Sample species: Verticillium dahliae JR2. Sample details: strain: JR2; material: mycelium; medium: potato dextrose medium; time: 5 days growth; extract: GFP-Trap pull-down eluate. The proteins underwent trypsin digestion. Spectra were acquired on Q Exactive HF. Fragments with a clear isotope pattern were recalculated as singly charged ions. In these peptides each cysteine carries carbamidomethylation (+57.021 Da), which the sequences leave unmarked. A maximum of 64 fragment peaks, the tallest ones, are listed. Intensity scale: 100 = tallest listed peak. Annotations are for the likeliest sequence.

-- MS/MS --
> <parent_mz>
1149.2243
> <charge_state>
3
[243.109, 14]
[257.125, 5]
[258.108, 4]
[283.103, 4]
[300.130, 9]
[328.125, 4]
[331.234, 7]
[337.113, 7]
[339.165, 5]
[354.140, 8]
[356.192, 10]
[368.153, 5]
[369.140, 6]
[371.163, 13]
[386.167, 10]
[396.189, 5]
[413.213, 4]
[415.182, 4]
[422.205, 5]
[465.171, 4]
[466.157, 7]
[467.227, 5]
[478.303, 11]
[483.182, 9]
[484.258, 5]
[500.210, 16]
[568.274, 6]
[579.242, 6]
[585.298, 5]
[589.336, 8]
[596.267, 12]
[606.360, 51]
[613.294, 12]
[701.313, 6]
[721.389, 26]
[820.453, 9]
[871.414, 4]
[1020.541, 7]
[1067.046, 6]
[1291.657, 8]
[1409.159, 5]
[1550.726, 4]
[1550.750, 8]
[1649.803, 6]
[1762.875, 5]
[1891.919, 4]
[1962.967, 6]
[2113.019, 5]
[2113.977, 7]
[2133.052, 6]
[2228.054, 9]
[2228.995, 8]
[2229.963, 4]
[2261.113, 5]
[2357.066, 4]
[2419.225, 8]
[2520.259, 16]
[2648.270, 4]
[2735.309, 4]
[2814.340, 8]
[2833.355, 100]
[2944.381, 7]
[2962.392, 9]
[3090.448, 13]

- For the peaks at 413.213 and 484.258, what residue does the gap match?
  The separation is 71.045, consistent with alanine (A) at residue mass 71.037.

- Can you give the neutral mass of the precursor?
  That works out to 3444.651 Da: (m/z − 1.00728) × 3.

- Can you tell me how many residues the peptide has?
  Its length is 33 residues.

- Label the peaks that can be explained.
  {"internal-NQ": 243.11, "internal-QGA": 257.13, "internal-GAE": 258.11, "internal-NQG": 300.13, "y3": 331.23, "b3-NH3": 339.17, "b3": 356.19, "internal-NQGA": 371.16, "internal-QGAE": 386.17, "b4-NH3": 396.19, "b4": 413.21, "internal-PSET": 415.18, "b5-NH3": 467.23, "y4": 478.30, "b5": 484.26, "y10^2+": 568.27, "a6": 585.30, "y5-NH3": 589.34, "b6-NH3": 596.27, "y5": 606.36, "b6": 613.29, "y6": 721.39, "y7": 820.45, "y9": 1020.54, "y20^2+": 1067.05, "y11": 1291.66, "y14": 1550.75, "y15": 1649.80, "y16": 1762.88, "y17": 1891.92, "y18": 1962.97, "y20": 2133.05, "y21": 2261.11, "y23": 2419.23, "y24": 2520.26, "y27": 2833.36, "y28-H2O": 2944.38, "y28": 2962.39, "y30": 3090.45}

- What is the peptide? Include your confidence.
  1. INQGAEPSETSAQGIAEIVSGDRDAEVN[+0.9840]QFLAK	98%

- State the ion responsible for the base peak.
  The signal at m/z 2833.355 corresponds to y27, namely the last 27 residues (PSETSAQGIAEIVSGDRDAEVNQFLAK), charge 1+.

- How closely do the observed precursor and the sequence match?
  Calculated m/z: 1149.2288; error: -3.9 ppm.

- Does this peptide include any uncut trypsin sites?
  Number missed: 1, directly after R23.

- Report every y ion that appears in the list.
  y3, y4, y5, y6, y7, y9, y10, y11, y14, y15, y16, y17, y18, y20, y21, y23, y24, y27, y28 and y30.